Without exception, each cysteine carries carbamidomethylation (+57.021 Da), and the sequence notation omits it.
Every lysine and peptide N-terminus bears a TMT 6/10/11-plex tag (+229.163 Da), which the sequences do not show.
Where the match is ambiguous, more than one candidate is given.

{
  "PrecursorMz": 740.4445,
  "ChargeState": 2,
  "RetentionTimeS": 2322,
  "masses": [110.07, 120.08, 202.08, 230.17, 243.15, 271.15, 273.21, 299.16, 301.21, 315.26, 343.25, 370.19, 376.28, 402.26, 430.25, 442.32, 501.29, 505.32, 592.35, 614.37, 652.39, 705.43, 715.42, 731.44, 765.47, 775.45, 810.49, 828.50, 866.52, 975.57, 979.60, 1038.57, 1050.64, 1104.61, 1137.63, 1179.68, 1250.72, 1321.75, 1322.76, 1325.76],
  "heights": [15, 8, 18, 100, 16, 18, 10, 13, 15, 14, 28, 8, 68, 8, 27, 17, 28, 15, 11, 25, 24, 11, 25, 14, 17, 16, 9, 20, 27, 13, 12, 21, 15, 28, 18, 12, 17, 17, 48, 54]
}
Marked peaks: y1 +K at 376.28, y3 +TD at 592.35, y4 +L at 705.43, y7 +GFE at 1038.57, y8 +V at 1137.63, b1 +L at 343.25, b2 +V at 442.32, b5 +GFE at 775.45, b8 +LTD at 1104.61, a1 at 315.26, precursor-18^2 at 731.44, immonium F at 120.08, whole tag at 230.17
Suggested sequence: LVGFELTDK (99%)
Modifications: only the fixed ones | Calculated monoisotopic mass: 1478.8750 Da | Cleavages seen: 5 of 8 | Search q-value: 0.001 | Neutral mass: 1478.874 Da

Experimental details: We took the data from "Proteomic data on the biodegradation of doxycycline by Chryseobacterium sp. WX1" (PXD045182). organism=Chryseobacterium sp. P567. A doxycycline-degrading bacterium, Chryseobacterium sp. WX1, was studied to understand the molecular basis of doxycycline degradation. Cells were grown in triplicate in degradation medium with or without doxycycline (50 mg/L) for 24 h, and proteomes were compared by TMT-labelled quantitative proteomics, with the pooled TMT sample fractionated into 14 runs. The sample: strain: WX1; material: cells; time: 24 h; medium: doxycycline degradation medium. Enzymatic digestion was performed using trypsin. The measurements used Orbitrap Exploris 480 as the mass spectrometer and HCD for fragmentation.